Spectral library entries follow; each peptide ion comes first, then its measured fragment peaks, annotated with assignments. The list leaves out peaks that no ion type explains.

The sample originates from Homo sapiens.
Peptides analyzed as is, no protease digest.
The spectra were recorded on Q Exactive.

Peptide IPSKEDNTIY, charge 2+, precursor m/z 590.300
136.076:404 = immonium Y
182.081:389 = y1
183.149:47 = a2
211.144:54 = b2
295.166:69 = y2
443.218:88 = b8 2+
491.240:108 = b9-NH3 2+
557.259:52 = PSKED internal
670.344:56 = b6
784.378:73 = b7
857.435:390 = a8
867.420:771 = b8-H2O
868.408:508 = b8-NH3
885.430:1000 = b8
969.450:112 = y8
970.518:156 = a9
998.510:153 = b9
1066.500:162 = y9
Match confidence: 0.99

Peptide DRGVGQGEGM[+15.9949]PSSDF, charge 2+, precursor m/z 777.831
120.081:31 = immonium F
157.097:40 = GV internal
166.087:71 = y1
185.092:44 = PS internal
203.068:37 = SD internal
272.132:30 = b2
281.111:48 = y2
387.150:255 = PSSD internal
428.226:37 = b4
493.709:37 = b10-NH3 2+
552.231:445 = y5
613.306:77 = b6
799.367:114 = b8
856.386:101 = b9
939.428:159 = b10-CH4SO
1003.425:1000 = b10
1187.510:65 = b12
1274.542:83 = b13
Match confidence: 0.99

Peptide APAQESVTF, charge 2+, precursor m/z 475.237
141.102:82 = a2
166.086:1000 = y1
169.097:100 = b2
200.104:59 = AQ internal
240.135:47 = b3
249.123:84 = y2-H2O
258.109:94 = QE internal
267.134:482 = y2
297.156:349 = PAQ internal
329.148:42 = AQE internal
368.192:130 = b4
426.198:432 = PAQE internal
469.239:69 = a5
497.234:185 = b5
513.231:75 = PAQES internal
566.256:298 = b6-H2O
584.264:250 = b6
612.301:72 = PAQESV internal
655.344:211 = a7
665.328:236 = b7-H2O
683.334:199 = b7
763.353:54 = y7-H2O
766.373:157 = b8-H2O
784.375:59 = b8
Match confidence: 0.95

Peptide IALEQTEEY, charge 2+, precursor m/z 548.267
136.076:587 = immonium Y
157.134:109 = a2
182.081:1000 = y1
185.128:253 = b2
203.103:36 = TE-CO internal
213.087:68 = TE-H2O internal
231.097:102 = TE internal
240.098:50 = EQ-H2O internal
241.082:92 = EE-H2O internal
243.134:110 = LE internal
258.108:84 = EQ internal
259.093:72 = EE internal
293.113:658 = y2-H2O
298.212:102 = b3
311.126:54 = y2
314.170:111 = ALE internal
341.145:118 = EQT-H2O internal
342.130:72 = TEE-H2O internal
359.155:59 = EQT internal
360.139:95 = TEE internal
371.192:107 = LEQ internal
427.257:104 = b4
442.231:85 = ALEQ internal
488.199:51 = EQTE internal
555.318:76 = b5
638.357:80 = b6-H2O
639.337:71 = b6-NH3
656.360:54 = b6
767.400:73 = b7-H2O
768.389:38 = b7-NH3
785.391:49 = b7
896.426:53 = b8-H2O
Match confidence: 0.99

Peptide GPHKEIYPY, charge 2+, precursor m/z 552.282
127.087:23 = a2
136.076:102 = immonium Y
182.082:35 = y1
235.119:71 = PH internal
266.161:38 = HK internal
274.130:50 = b3-H2O
279.134:1000 = y2
292.139:71 = b3
413.219:33 = b7 2+
420.234:31 = b4
442.199:36 = y3
461.742:27 = b8 2+
531.268:58 = b5-H2O
549.278:58 = b5
634.365:43 = a6
644.357:50 = b6-H2O
662.366:139 = b6
797.431:71 = a7
807.409:114 = b7-H2O
812.413:23 = y6
825.424:427 = b7
949.488:24 = y7
Match confidence: 0.99

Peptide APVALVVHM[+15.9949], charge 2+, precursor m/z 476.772
141.102:308 = a2
169.098:392 = b2
169.133:313 = PV-CO internal
171.113:39 = VA internal
197.129:195 = PV internal
237.135:71 = VH internal
239.116:93 = y2-CH4SO
250.156:41 = b3-H2O
268.165:229 = b3
284.198:57 = VAL internal
285.102:41 = y2-H2O
303.112:548 = y2
311.209:45 = a4
336.204:47 = VVH internal
338.182:62 = y3-CH4SO
339.204:121 = b4
381.250:47 = PVAL internal
383.266:45 = VALV internal
402.180:230 = y3
437.253:43 = y4-CH4SO
452.287:30 = b5
480.321:67 = PVALV internal
501.250:191 = y4
550.334:103 = y5-CH4SO
551.352:41 = b6
579.384:55 = PVALVV internal
614.334:310 = y5
621.371:304 = y6-CH4SO
685.370:1000 = y6
720.444:183 = y7-CH4SO
784.438:451 = y7
881.493:366 = y8
Match confidence: 0.99